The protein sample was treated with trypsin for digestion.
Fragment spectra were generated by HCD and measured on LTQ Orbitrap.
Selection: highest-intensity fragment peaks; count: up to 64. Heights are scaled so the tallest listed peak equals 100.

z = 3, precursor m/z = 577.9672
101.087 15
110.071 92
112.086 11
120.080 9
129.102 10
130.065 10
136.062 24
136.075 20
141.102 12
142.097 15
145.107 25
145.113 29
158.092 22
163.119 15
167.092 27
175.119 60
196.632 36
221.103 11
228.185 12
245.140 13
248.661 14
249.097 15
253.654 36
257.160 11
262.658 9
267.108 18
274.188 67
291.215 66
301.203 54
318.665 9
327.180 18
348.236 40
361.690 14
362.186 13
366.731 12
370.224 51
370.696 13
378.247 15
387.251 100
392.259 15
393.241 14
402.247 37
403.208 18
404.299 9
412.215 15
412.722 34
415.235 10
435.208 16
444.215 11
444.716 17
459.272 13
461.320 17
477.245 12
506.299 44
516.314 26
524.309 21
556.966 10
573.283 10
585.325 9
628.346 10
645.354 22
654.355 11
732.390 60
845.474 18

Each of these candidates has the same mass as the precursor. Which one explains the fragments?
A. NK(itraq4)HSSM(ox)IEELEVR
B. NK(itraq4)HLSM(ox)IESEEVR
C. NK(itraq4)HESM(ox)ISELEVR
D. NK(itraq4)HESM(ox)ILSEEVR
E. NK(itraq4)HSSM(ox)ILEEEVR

C, which is NK(itraq4)HESM(ox)ISELEVR.

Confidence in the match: very high, 99%
Marked peaks: imm. H at 110.07, imm. R-NH3 at 112.09, y1-NH3 at 158.09, y1 at 175.12, int. HE-H2O at 249.10, b3-H2O^2 at 253.65, y2-NH3 at 257.16, b3^2 at 262.66, int. HE at 267.11, y2 at 274.19, b4-NH3^2 at 318.67, b4^2 at 327.18, b5-H2O^2 at 361.69, b5-NH3^2 at 362.19, b2-NH3 at 370.22, b5^2 at 370.70, b2 at 387.25, b6-H2O^2 at 435.21, b6^2 at 444.22, b3-H2O at 506.30, y4 at 516.31, b3 at 524.31, y5 at 645.35, y6 at 732.39, y7 at 845.47